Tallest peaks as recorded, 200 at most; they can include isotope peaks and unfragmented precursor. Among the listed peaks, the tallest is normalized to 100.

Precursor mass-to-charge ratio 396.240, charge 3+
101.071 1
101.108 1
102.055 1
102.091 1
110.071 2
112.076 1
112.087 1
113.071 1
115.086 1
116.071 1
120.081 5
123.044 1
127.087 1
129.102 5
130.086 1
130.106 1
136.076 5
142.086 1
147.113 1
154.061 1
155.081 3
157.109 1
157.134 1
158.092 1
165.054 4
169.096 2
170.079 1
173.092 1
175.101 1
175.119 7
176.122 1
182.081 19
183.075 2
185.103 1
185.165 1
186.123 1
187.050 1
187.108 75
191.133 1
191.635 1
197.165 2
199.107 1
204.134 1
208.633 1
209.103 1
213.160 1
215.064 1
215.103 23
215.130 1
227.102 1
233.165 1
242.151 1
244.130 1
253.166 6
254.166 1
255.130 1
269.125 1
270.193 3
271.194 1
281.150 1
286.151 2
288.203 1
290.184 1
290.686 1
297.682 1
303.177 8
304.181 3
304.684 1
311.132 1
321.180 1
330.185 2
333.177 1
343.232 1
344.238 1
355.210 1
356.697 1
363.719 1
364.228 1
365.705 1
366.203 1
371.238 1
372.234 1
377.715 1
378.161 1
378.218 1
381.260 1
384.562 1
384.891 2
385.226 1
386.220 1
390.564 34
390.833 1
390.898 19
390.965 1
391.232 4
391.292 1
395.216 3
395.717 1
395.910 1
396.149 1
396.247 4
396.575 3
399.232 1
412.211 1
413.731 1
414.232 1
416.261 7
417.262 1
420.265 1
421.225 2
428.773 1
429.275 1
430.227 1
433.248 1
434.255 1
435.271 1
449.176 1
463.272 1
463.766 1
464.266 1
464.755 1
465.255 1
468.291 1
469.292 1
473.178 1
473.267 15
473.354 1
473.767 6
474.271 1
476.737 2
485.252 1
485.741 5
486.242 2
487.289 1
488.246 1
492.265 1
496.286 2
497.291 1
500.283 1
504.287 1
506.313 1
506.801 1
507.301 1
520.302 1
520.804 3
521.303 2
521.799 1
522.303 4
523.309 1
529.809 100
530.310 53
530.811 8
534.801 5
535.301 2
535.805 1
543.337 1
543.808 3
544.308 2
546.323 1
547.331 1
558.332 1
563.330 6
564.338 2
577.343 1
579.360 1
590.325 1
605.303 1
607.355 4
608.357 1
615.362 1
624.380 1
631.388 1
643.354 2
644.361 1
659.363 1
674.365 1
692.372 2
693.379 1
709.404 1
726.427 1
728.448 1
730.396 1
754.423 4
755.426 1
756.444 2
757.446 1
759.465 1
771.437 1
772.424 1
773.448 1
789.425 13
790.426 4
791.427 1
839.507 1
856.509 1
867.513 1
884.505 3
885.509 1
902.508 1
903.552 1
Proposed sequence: KLRPEFIQR
P(correct): 99%
Runners-up: nothing close
Modifications: none
Molecular formula: C54H91N17O13
Monoisotopic mass: 1185.6982 Da
Matched intensity: 57%
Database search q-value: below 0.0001
Protein: Uncharacterized protein (Amuc_0229, B2UMC3)
Species: Akkermansia muciniphila
Measured neutral mass: 1185.698 Da
Peak assignments: y1 = 175.119, y2 = 303.177, y3 = 416.261, y3++ = 208.633, y4 = 563.330, y5 = 692.372, y6 = 789.425, y7++ = 473.267, y8++ = 529.809, b5 = 624.380, b8++ = 506.801, y1-H2O = 157.109, y1-NH3 = 158.092, y2-NH3 = 286.151, y3-NH3 = 399.232, y5-H2O = 674.365, y7-H2O++ = 464.266, y7-NH3++ = 464.755, y8-H2O++ = 520.804, b3-NH3 = 381.260, b3-NH3++ = 191.133, b5-NH3 = 607.355, b6-NH3 = 754.423, b6-NH3++ = 377.715, b7-NH3 = 867.513, b7-NH3++ = 434.255, a1 = 101.108, p-NH3+++ = 390.564, int. PE-CO = 199.107, int. PE = 227.102, int. IQ = 242.151, int. LR = 270.193, int. LRPE = 496.286, imm Q = 101.071, imm E = 102.055, imm R-NH3 = 112.087, imm F = 120.081, y1 M+1 = 176.122, b3-NH3++ M+1 = 191.635, int. LR M+1 = 271.194, y2 M+1 = 304.181, b6-NH3++ M+1 = 378.218, p-NH3+++ M+1 = 390.898, p-NH3+++ M+2 = 391.232, y3 M+1 = 417.262, y7-NH3++ M+1 = 465.255, y7++ M+1 = 473.767, y7++ M+2 = 474.271, int. LRPE M+1 = 497.291, b8++ M+1 = 507.301, y8-H2O++ M+1 = 521.303, y8++ M+1 = 530.310, y8++ M+2 = 530.811, y4 M+1 = 564.338, b5-NH3 M+1 = 608.357, y5 M+1 = 693.379, b6-NH3 M+1 = 755.426, y6 M+1 = 790.426, y6 M+2 = 791.427
Another precursor seems to contribute: EAQEAHSFIR [z=3] - y2 = 288.203, y3 = 435.271, y4 = 522.303, y5 = 659.363, y6 = 730.396

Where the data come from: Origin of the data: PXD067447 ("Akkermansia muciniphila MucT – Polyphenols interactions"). Material from Akkermansia muciniphila ATCC BAA-835 was analysed. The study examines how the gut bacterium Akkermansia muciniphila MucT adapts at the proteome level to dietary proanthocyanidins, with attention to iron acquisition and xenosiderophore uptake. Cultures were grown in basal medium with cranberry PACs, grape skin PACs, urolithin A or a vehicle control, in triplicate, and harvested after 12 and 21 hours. The sample: strain: MucT (ATCC BAA-835); material: cells; medium: basal medium; treatment: vehicle control; time: 21 h. Digestion protease: trypsin. Mass spectrometer Orbitrap Exploris 480, fragmentation HCD.